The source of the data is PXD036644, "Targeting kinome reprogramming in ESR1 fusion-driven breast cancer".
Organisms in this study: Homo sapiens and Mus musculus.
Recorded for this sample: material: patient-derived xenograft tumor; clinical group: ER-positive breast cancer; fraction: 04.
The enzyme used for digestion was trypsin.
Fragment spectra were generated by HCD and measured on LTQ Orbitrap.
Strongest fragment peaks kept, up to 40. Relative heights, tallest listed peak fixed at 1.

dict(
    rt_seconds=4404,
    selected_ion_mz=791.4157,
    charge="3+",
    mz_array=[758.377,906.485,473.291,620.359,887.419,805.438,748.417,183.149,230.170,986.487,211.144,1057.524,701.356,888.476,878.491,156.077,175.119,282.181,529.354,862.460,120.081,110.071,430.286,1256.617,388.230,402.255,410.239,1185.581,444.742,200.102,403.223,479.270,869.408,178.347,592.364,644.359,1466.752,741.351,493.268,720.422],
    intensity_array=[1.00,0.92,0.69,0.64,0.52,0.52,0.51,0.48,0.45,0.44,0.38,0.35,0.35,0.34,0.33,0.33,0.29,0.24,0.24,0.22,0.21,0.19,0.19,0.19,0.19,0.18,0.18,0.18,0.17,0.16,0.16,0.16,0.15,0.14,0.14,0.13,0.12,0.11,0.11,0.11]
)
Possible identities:
#1 [TMT6plex]-ATAFQGTPLAQAVEGPSENVR: almost certain, 99%
Modified residues: a TMT 6/10/11-plex tag on the N-terminus
Calculated mass: 2371.2335 Da
Explained intensity: 84%
Backbone bonds with an ion: 15 of 20
Precursor neutral mass: 2371.225 Da
Stretches of unproven order: A1-T2, P8-L9, P16-E18, N19-V20
Peak annotations: 758.377 = y_7, 906.485 = b_7, 473.291 = b_3, 620.359 = b_4, 887.419 = y_8, 805.438 = b_6, 748.417 = b_5, 183.149 = internal-PL-CO, 230.170 = whole tag, 986.487 = y_9, 211.144 = internal-PL, 1057.524 = y_10, 701.356 = y_6, 888.476 = b_7-H2O, 878.491 = a_7, 175.119 = y_1, 282.181 = internal-PLA, 120.081 = immonium F, 1256.617 = y_12, 388.230 = y_3, 402.255 = b_2, 410.239 = internal-PLAQ, 1185.581 = y_11, 200.102 = internal-AQ, 869.408 = y_8-H2O, 592.364 = a_4, 1466.752 = y_14, 741.351 = y_7-NH3, 720.422 = a_5